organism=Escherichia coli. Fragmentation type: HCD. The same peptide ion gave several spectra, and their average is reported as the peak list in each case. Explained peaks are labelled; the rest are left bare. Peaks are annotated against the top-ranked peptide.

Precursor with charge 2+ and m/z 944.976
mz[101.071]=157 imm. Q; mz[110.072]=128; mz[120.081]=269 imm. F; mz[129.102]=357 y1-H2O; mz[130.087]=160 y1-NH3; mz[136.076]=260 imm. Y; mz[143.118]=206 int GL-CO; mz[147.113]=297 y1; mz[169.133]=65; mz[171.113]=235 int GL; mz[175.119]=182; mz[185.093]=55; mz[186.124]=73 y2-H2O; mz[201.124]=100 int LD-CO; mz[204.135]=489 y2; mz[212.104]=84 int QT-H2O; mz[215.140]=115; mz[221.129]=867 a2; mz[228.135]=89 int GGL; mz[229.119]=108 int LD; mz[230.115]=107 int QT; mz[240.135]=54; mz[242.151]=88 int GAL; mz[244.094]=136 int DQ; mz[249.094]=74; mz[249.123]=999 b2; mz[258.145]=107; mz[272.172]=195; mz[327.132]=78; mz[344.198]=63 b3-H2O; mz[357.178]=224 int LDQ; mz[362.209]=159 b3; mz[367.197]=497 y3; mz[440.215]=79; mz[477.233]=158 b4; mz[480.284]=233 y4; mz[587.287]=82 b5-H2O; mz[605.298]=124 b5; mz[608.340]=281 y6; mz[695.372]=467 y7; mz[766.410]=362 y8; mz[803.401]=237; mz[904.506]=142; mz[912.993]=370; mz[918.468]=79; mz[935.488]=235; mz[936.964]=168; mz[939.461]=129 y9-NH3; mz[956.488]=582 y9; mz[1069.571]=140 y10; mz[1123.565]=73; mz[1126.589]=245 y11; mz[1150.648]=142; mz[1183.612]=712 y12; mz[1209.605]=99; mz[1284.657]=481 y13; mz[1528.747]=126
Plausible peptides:
1. TFLDQTGGLW(kyn)ASGALYGK [99%]
Calculated mass: 1887.9367 Da | Cleavages seen: 15 of 17 | Protein match: NAD(P)H dehydrogenase (quinone) (wrbA, P0A8G6) | Position in protein: 89-106